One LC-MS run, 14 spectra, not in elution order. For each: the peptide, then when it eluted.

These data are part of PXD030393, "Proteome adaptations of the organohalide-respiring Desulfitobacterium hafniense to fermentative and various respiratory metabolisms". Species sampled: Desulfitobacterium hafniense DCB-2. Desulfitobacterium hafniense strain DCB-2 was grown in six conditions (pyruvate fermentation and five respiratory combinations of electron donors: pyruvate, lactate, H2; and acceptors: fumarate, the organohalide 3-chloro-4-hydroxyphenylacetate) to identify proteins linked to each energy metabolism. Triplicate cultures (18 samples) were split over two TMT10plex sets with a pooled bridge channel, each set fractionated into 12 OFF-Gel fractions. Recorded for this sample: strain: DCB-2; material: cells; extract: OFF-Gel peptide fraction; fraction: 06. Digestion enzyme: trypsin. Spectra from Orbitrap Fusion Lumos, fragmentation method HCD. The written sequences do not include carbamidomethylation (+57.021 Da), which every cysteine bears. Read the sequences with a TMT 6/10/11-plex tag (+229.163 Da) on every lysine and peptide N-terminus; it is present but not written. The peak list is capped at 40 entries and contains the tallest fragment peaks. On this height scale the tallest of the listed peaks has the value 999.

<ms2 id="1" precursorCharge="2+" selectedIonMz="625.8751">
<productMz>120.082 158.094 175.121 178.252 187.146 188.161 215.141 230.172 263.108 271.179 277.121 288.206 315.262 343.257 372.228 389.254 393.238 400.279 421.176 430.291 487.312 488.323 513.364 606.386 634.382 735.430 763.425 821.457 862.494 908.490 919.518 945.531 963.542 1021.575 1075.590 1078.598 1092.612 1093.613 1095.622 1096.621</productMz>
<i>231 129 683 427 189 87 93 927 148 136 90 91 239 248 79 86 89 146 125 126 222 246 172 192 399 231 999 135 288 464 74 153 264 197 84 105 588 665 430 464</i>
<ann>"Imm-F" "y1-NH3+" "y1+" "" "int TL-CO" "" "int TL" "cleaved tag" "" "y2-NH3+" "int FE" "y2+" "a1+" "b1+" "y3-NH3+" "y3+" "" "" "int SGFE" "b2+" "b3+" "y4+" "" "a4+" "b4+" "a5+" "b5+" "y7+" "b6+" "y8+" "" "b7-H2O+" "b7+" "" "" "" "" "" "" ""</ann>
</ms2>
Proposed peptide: LSGFEVTLR
Confidence: 99%
Retention time: 95.2 min

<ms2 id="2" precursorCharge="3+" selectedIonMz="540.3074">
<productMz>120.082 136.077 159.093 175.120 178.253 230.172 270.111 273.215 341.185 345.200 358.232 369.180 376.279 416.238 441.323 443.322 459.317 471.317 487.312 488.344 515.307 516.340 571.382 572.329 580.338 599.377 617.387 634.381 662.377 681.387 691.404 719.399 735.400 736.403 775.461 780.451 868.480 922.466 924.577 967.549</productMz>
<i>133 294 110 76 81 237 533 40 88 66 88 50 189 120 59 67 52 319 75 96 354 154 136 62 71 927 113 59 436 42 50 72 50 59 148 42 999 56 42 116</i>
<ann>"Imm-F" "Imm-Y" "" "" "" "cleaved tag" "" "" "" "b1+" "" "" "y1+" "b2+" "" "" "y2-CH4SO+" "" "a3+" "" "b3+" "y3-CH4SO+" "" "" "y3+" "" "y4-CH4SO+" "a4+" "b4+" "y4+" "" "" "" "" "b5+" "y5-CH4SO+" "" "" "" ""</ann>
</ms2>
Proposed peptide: DAVFIYTGM(ox)K
Confidence: 99%
Retention time: 90.4 min

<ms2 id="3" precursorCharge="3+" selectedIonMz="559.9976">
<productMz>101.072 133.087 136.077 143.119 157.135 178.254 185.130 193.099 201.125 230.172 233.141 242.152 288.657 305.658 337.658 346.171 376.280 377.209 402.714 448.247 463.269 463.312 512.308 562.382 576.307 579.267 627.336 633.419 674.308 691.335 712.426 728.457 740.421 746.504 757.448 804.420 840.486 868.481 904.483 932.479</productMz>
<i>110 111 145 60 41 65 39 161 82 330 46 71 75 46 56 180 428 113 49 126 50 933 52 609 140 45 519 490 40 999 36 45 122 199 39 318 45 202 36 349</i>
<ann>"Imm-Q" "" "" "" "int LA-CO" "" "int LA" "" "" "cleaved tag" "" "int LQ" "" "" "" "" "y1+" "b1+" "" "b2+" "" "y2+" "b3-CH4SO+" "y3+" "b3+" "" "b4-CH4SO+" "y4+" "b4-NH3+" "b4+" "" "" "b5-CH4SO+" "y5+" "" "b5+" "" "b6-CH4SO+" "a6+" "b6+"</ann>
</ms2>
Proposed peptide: M(ox)AQDLQLAVSK
Confidence: 99%
Retention time: 81.6 min

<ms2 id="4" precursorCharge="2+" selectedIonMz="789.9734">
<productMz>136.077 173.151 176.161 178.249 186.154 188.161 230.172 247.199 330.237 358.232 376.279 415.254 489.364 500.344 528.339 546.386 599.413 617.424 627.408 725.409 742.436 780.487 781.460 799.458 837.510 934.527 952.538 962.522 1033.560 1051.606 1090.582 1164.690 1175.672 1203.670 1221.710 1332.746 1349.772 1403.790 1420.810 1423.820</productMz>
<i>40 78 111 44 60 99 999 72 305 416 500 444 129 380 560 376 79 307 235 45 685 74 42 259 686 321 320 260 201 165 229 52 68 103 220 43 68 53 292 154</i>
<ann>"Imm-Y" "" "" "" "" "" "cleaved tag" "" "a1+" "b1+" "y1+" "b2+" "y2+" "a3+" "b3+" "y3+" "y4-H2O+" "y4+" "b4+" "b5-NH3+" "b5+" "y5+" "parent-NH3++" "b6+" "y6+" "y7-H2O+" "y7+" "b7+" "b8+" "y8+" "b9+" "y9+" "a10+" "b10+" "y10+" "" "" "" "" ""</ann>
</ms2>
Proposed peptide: QGLVDGYAGLK
Confidence: 99%
Retention time: 86.5 min

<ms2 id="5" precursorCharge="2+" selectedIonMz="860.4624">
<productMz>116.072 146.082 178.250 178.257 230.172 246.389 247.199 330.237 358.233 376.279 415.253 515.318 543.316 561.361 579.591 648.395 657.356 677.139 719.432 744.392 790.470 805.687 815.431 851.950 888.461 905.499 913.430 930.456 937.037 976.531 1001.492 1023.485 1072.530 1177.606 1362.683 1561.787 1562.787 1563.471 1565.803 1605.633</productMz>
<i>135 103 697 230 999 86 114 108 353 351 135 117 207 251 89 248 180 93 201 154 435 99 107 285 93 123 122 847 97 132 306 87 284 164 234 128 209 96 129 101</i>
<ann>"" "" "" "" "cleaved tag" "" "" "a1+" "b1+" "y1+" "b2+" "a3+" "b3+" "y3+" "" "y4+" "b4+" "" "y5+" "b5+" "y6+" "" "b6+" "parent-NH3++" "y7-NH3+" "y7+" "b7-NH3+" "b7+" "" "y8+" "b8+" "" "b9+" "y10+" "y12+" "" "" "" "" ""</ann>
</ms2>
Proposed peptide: QGQNSADAASGQK
Confidence: 99%
Retention time: 45.4 min

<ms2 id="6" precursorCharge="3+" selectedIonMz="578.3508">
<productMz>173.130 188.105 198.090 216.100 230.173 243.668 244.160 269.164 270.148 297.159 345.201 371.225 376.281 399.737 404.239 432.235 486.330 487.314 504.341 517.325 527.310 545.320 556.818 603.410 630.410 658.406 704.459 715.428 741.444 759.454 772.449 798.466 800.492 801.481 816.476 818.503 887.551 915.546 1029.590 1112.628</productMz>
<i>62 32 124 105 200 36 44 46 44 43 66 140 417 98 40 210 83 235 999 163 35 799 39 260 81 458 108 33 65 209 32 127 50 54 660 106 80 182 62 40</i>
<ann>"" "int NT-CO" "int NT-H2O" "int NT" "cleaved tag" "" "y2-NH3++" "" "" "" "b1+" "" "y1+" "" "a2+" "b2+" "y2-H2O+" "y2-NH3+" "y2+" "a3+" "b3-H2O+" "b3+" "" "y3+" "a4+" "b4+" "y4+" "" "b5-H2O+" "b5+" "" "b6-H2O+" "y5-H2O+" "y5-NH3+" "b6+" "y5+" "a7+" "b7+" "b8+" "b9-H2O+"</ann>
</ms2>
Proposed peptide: DSLITGVNTVQK
Confidence: 99%
Retention time: 83.9 min

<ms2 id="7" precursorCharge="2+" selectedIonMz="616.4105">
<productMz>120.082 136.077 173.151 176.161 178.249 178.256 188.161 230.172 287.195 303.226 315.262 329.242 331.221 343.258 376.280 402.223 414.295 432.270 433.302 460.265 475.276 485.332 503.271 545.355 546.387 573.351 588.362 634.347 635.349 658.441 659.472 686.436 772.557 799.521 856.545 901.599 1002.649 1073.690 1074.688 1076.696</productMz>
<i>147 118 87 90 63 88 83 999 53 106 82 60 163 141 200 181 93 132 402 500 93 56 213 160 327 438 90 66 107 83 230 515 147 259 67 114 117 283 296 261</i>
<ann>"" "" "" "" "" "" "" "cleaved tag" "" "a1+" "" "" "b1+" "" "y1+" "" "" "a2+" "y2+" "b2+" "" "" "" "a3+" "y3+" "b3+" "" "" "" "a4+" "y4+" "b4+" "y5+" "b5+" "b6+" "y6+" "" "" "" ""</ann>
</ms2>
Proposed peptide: TELLIGK
Confidence: 99%
Retention time: 88.0 min

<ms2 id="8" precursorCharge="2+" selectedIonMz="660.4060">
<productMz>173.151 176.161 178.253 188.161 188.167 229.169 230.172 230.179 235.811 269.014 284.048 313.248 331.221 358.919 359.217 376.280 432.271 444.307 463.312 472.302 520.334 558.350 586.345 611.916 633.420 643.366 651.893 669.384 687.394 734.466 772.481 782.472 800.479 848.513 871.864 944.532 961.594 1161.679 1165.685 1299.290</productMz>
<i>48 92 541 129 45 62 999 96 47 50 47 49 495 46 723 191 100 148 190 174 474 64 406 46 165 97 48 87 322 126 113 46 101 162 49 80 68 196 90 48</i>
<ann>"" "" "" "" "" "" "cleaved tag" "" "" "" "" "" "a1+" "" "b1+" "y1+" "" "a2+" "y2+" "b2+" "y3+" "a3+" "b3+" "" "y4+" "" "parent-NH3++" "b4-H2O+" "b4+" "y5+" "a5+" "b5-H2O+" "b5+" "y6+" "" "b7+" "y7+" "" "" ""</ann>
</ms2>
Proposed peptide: EINTIGSK
Confidence: 99%
Retention time: 68.9 min

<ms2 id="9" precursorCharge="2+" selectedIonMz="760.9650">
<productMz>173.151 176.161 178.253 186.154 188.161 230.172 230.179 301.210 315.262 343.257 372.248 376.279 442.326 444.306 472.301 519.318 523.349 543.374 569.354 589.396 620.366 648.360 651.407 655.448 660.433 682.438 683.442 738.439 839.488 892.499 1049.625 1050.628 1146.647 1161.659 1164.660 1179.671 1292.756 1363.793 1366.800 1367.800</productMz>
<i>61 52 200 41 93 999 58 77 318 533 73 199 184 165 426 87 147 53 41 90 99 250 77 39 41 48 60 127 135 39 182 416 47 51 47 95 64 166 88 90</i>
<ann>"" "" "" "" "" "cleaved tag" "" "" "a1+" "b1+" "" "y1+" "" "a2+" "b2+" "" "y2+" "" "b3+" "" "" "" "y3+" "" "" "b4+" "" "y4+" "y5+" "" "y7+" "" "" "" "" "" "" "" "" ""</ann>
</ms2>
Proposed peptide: LEPLTSQFK
Confidence: 99%
Retention time: 93.6 min

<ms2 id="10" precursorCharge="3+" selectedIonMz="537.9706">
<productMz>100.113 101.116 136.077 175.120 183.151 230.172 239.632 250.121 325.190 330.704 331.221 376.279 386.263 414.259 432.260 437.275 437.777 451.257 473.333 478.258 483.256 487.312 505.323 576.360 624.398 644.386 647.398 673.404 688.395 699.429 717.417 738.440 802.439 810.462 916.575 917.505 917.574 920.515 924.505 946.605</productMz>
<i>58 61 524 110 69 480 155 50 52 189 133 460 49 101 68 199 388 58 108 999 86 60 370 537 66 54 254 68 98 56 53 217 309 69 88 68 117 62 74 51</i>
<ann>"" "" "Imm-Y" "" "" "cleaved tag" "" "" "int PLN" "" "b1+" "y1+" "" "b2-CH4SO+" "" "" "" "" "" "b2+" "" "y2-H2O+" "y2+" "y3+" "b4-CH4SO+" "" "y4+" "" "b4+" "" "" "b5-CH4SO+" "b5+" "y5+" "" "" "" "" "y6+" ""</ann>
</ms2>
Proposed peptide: TM(ox)PLNYAAEK
Confidence: 99%
Retention time: 72.9 min

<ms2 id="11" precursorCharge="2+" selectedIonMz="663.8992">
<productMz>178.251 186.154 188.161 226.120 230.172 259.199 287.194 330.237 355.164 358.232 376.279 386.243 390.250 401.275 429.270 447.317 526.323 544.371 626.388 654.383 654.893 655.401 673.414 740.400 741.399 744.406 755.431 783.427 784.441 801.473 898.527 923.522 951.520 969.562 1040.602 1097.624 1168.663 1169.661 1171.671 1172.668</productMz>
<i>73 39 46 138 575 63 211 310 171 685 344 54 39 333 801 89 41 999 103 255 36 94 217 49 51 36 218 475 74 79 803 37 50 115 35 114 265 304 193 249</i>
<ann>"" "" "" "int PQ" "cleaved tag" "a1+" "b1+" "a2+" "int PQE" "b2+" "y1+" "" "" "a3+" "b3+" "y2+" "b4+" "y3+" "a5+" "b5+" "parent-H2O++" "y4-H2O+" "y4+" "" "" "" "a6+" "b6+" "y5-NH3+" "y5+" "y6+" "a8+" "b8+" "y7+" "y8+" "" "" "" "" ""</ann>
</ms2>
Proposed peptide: GAAPQEPAK
Confidence: 99%
Retention time: 54.6 min

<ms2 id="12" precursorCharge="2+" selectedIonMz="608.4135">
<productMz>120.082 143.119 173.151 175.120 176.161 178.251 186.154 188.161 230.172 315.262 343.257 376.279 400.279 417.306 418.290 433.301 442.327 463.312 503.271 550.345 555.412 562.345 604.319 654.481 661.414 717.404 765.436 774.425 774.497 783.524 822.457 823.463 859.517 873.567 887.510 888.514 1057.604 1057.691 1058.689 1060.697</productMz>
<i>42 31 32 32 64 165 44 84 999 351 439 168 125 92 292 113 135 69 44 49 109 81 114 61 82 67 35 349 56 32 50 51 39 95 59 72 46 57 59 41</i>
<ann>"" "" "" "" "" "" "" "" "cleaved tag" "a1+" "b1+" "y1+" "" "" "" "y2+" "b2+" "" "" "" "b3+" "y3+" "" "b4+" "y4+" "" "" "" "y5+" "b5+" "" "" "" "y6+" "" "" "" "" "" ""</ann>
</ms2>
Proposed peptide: IVIVEGK
Confidence: 99%
Retention time: 85.8 min

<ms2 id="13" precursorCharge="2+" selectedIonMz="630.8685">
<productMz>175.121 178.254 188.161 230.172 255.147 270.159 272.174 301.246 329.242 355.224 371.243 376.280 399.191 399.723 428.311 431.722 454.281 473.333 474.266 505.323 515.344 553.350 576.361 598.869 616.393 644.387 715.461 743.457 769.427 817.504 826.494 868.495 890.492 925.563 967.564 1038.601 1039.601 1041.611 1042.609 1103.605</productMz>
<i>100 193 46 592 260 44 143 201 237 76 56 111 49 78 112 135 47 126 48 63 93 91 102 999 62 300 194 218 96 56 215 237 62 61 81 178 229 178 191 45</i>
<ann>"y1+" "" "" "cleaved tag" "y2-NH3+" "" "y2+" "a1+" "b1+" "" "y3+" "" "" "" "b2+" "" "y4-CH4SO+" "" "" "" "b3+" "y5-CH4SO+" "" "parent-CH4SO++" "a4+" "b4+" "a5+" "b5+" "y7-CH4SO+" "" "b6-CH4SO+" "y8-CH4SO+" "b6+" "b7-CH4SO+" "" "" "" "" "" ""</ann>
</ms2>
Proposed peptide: VVSEVM(ox)VPR
Confidence: 99%
Retention time: 74.7 min

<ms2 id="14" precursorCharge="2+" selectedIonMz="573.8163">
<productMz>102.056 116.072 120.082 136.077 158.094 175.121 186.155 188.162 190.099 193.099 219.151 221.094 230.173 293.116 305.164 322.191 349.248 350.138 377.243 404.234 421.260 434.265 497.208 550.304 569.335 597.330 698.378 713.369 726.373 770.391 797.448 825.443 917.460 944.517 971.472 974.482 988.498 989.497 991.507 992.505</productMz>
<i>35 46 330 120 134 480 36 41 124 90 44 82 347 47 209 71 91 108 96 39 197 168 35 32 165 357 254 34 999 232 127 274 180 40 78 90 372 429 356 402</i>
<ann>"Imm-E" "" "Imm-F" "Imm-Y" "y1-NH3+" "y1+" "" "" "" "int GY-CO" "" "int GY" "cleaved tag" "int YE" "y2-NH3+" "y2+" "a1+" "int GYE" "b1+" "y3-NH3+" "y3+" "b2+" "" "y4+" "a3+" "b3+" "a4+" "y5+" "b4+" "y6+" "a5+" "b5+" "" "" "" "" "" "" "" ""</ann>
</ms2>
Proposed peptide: FGYEVFR
Confidence: 99%
Retention time: 89.9 min